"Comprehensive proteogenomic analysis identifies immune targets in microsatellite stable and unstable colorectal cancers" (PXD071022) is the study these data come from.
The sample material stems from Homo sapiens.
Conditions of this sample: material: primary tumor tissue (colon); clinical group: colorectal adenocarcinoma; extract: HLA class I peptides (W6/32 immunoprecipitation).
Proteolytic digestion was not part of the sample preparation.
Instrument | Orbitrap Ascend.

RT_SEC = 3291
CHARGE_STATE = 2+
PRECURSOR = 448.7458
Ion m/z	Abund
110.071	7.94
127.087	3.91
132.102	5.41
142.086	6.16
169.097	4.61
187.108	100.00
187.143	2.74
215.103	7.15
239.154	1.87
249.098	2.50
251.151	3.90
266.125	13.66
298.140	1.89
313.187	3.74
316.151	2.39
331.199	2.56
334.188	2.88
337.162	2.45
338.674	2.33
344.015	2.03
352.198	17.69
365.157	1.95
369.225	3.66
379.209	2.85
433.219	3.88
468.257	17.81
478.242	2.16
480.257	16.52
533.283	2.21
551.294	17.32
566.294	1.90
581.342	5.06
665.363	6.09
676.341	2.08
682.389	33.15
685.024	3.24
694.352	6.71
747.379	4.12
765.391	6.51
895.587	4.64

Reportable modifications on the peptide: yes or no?
None.

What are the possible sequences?
DVTLHQAL - 0.99

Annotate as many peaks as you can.
187.108 a(2)
682.389 y(6)
468.257 y(4)
352.198 int. TLH
480.257 int. TLHQ
266.125 int. HQ
110.071 immonium H
215.103 b(2)
694.352 b(6)
765.391 b(7)
665.363 y(6)-NH3
132.102 y(1)
581.342 y(5)
747.379 b(7)-H2O
251.151 int. LH
313.187 y(3)-H2O
334.188 int. TLH-H2O
379.209 int. LHQ
331.199 y(3)
337.162 int. HQA
316.151 b(3)
338.674 b(6)-H2O++
676.341 b(6)-H2O
566.294 b(5)
298.140 b(3)-H2O

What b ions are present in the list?
b2, b3, b5, b6 and b7.